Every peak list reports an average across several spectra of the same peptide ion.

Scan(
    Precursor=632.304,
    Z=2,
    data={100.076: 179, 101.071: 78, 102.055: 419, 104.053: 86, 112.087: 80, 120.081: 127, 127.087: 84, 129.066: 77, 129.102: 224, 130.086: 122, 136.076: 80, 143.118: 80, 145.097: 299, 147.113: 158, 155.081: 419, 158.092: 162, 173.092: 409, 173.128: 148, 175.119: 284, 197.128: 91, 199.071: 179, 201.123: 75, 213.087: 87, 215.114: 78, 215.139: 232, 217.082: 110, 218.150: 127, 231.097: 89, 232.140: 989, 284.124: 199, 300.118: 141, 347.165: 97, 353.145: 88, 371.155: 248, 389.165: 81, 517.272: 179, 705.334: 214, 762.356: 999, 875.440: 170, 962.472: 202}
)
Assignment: ATESIGGMGLDGR
ID confidence: 99%
Chemical formula: C50H86N16O20S | Calculated mass: 1262.5925 Da | Intensity explained: 77% | Cleavages seen: 9 of 12 | Protein match: Formate acetyltransferase 1 (pflB, P09373) | Residues: 335-347
Fragment ions:
| m/z | ion |
|---|---|
| 102.06 | immonium E |
| 104.05 | immonium M |
| 112.09 | immonium R-NH3 |
| 145.10 | a2 |
| 155.08 | b2-H2O |
| 158.09 | y1-NH3 |
| 173.09 | b2 |
| 173.13 | int. SI-CO |
| 175.12 | y1 |
| 199.07 | int. ES-H2O |
| 201.12 | int. SI |
| 213.09 | int. TE-H2O |
| 215.11 | y2-NH3 |
| 217.08 | int. ES |
| 231.10 | int. TE |
| 232.14 | y2 |
| 284.12 | b3-H2O |
| 347.17 | y3 |
| 371.16 | b4-H2O |
| 389.17 | b4 |
| 517.27 | y5 |
| 705.33 | y7 |
| 762.36 | y8 |
| 875.44 | y9 |
| 962.47 | y10 |

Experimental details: Sampled organism(s): Escherichia coli. Fragmentation method: HCD.